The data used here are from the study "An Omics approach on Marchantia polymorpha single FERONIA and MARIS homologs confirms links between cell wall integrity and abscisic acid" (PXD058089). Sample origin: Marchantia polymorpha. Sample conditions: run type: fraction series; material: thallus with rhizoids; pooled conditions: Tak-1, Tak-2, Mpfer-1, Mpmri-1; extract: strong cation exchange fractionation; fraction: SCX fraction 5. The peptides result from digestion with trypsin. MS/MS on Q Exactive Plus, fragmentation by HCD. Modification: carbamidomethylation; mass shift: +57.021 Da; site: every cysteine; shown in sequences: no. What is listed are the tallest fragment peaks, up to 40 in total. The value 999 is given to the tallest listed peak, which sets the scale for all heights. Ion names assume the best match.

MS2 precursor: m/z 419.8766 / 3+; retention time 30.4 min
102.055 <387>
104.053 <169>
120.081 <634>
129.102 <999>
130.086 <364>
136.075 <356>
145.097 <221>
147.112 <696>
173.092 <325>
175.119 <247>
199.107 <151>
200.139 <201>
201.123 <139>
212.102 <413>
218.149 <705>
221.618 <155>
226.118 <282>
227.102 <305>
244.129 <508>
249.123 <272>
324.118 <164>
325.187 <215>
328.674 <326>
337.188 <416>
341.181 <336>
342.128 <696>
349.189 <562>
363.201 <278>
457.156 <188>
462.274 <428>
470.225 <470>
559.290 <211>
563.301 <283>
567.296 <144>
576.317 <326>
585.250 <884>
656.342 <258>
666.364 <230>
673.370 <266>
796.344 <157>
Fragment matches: y1-H2O 129.102; b5 585.250; y2 218.149; y1 147.112; int(DPE) 342.128; y3 349.189; b2 244.129; b4 470.225; y4 462.274; y6²⁺ 337.188; int(PN) 212.102; immonium E 102.055; y1-NH3 130.086; b3 341.181; y6-NH3²⁺ 328.674; y5 576.317; b2-NH3 227.102; b2-H2O 226.118; y6 673.370; y6-NH3 656.342; int(PNL) 325.187; y5-NH3 559.290; y2-H2O 200.139; int(DPED) 457.156; immonium M 104.053; int(DPE-H2O) 324.118; b7 796.344; y2-NH3 201.123
Best match: KDPEDPNLMAK [0.99]
Modified residues: none; Chemical formula: C53H88N14O19S; Theoretical neutral mass: 1256.6071 Da; Mass error: +0.7 ppm; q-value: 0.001; From protein: Glutamate decarboxylase (Mp_5g24130, A0AAF6BLQ4); Position in protein: 190-200; Precursor neutral mass: 1256.608 Da; Order not fixed by the main ion series: K1-D2